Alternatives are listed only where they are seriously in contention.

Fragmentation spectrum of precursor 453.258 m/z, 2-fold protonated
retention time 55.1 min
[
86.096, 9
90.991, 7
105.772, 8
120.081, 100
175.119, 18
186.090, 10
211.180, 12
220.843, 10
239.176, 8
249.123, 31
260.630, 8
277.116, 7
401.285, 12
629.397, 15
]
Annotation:
- imm F, 120.081
- a2, 249.123
- y1, 175.119
- y5, 629.397
- y3, 401.285
- imm L/I, 86.096
- b2, 277.116
Suggested sequence: FEEVILR (0.95)
PTMs: none
Elemental formula: C42H68N10O12
Theoretical neutral mass: 904.5018 Da
Explained intensity: 75%
Cleavages seen: 3 of 6
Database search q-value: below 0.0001
Source protein: DUF4097 domain-containing protein (SP_0098, A0A0H2UMY5)
Protein positions: 133-139
Taxon: Streptococcus pneumoniae
Precursor neutral mass: 904.501 Da

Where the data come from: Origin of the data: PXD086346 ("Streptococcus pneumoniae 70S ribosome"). Sample species: Streptococcus pneumoniae TIGR4. The sample: strain: TIGR4; material: purified 70S ribosome; genotype: wild type; extract: in-gel trypsin digest, three gel slices. enzyme=trypsin. Instrument: Q Exactive HF.